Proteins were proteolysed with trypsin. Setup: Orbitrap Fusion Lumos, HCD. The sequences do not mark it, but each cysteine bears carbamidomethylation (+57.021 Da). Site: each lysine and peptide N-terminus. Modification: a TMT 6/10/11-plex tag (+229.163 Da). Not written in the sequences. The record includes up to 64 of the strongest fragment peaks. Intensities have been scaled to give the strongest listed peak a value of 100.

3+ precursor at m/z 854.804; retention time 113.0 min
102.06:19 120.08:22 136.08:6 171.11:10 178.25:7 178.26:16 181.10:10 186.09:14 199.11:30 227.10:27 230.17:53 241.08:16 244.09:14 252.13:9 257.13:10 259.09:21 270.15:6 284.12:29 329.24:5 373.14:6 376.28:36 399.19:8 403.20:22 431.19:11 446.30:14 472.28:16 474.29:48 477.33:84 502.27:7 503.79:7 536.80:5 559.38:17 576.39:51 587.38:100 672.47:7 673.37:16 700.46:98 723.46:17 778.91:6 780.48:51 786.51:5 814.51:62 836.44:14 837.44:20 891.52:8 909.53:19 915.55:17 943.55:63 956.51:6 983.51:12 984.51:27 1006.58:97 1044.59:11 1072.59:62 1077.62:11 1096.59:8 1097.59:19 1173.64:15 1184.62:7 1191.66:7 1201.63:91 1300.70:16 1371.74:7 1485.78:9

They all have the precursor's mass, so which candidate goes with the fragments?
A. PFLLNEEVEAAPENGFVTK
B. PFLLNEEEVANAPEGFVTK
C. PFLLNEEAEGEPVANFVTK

The answer is B. Matched b and y ions by option: 14 for A, 20 for B and 10 for C.

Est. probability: 0.99
Peak identities: 376.28 (y1), 477.33 (y2), 576.39 (y3), 723.46 (y4), 780.48 (y5), 909.53 (y6), 1006.58 (y7), 503.79 (y7 2+), 1077.62 (y8), 1191.66 (y9), 474.29 (b2), 587.38 (b3), 700.46 (b4), 814.51 (b5), 943.55 (b6), 1072.59 (b7), 1201.63 (b8), 1300.70 (b9), 1371.74 (b10), 1485.78 (b11), 891.52 (y6-H2O), 1184.62 (b8-NH3), 446.30 (a2), 559.38 (a3), 672.47 (a4), 786.51 (a5), 915.55 (a6), 1044.59 (a7), 1173.64 (a8), 171.11 (internal-VA), 186.09 (internal-AN), 199.11 (internal-PE-CO), 227.10 (internal-PE), 241.08 (internal-EE-H2O), 244.09 (internal-NE), 257.13 (internal-ANA), 259.09 (internal-EE), 284.12 (internal-PEG), 373.14 (internal-NEE), 431.19 (internal-PEGF), 102.06 (immonium E), 120.08 (immonium F), 230.17 (intact tag)